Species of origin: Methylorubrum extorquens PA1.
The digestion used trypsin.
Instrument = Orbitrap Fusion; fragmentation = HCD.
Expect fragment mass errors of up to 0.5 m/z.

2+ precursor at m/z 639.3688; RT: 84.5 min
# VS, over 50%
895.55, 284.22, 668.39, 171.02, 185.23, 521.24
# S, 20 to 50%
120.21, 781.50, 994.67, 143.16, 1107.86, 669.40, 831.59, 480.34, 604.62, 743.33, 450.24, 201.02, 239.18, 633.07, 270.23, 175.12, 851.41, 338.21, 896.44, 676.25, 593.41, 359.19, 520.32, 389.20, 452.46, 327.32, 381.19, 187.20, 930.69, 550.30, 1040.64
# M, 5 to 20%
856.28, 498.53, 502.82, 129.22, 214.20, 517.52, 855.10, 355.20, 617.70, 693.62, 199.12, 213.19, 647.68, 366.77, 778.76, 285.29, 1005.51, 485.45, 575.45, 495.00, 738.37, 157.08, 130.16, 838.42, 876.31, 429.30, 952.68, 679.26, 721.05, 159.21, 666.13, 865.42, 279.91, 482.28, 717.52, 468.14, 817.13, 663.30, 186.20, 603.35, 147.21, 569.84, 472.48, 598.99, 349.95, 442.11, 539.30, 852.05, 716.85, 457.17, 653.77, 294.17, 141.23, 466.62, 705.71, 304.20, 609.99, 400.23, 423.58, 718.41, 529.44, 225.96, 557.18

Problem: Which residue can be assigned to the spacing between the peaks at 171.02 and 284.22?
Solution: Observed difference: 113.20. Matching residue: leucine or isoleucine (L/I). Residue mass: 113.08.

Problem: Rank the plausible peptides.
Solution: GILVNIFGGIM[+15.9949]K - high, 99%

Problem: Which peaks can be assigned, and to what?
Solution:
F immonium 120.21
y1-H2O 129.22
a2 143.16
y1 147.21
b2 171.02
b3 284.22
y2 294.17
b5-NH3 480.34
y5 521.24
b6-NH3 593.41
y6 668.39
y6 isotope 669.40
y7 781.50
y8 895.55
y8 isotope 896.44
y9 994.67
y10 1107.86

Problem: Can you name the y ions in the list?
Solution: y1, y2, y5, y6, y7, y8, y9 and y10.

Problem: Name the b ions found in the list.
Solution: b2 and b3.